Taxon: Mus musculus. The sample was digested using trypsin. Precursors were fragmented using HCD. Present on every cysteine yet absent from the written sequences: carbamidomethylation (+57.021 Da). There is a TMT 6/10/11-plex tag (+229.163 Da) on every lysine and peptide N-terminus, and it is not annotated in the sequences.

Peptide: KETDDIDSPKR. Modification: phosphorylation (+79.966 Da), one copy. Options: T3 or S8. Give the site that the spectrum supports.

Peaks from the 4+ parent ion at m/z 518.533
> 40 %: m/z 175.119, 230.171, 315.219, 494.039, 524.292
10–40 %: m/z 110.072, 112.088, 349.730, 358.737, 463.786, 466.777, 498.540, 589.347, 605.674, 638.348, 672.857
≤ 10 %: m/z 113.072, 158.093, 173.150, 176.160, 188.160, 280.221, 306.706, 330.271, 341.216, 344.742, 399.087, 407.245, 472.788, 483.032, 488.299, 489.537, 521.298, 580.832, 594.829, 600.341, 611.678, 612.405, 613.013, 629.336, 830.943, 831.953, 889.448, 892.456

The modification is placed on S8, which gives KETDDIDS[Phospho]PKR. Modification at S8 explains b4++ at 466.777, b5++ at 524.292 and b7++ at 638.348; modification at T3 does not.

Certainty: 0.99
Peak identities: 524.292 (b5++) | 494.039 (prec-H3PO4++++) | 315.219 (y3++) | 230.171 (whole tag) | 175.119 (y1) | 463.786 (y6-H3PO4++) | 466.777 (b4++) | 638.348 (b7++) | 358.737 (b2++) | 349.730 (b2-H2O++) | 672.857 (b8-H3PO4++) | 112.088 (imm(R-NH3)) | 629.336 (b7-H2O++) | 158.093 (y1-NH3) | 580.832 (b6++) | 407.245 (y5-H3PO4++) | 306.706 (y3-NH3++) | 612.405 (y3-NH3) | 521.298 (y7-H3PO4++)